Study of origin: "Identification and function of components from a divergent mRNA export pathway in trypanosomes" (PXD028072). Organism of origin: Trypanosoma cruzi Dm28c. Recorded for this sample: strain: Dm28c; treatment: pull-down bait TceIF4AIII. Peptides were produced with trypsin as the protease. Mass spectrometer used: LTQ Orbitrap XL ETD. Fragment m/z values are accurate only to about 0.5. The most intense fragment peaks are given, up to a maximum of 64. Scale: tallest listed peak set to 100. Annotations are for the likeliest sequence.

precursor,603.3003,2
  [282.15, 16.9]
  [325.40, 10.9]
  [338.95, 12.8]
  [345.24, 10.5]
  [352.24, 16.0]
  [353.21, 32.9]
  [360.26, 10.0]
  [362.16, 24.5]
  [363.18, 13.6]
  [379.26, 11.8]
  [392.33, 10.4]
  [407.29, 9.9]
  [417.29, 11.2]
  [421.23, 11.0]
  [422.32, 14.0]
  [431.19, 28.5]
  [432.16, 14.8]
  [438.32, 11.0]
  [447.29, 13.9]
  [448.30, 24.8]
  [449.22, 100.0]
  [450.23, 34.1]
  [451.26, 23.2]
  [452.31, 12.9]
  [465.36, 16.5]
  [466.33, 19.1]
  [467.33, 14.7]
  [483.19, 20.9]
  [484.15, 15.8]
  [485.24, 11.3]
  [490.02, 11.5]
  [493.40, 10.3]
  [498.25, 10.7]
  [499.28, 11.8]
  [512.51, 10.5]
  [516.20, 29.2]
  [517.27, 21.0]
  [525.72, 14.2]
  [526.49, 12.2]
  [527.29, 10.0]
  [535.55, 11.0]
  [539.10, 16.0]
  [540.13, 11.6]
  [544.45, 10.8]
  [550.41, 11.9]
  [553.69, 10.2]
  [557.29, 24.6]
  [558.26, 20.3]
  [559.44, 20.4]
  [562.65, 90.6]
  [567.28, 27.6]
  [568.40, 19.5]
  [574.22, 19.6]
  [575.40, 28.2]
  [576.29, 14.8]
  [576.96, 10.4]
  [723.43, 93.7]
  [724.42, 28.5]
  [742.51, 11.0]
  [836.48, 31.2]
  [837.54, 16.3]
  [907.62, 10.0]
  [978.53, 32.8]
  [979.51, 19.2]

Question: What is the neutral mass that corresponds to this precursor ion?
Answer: Using (m/z − 1.00728) × 2, the mass is 1204.586 Da.

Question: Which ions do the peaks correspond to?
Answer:
mz,ion
723.43,y6
836.48,y7
907.62,y8
978.53,y9
490.02,y9^2+
282.15,b3-NH3
352.24,b4-H2O
353.21,b4-NH3
465.36,b5-H2O
466.33,b5-NH3
724.42,y6 13C
837.54,y7 13C
979.51,y9 13C

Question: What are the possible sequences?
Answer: QVAAINEM[+15.9949]SAR
Conf.: 98%
Also possible: none in contention

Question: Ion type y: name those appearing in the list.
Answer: y6, y7, y8 and y9.

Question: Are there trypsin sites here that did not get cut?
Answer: Count: 0.

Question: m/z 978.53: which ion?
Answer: Assignment for m/z 978.53: y9, i.e. the last 9 residues (AAINEMSAR), charge 1+.

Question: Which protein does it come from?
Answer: Putative 2-aminoethylphosphonate:pyruvateaminotransferase-likeprotein,putative (TCDM_03984, V5DIW5), residues 96 to 106.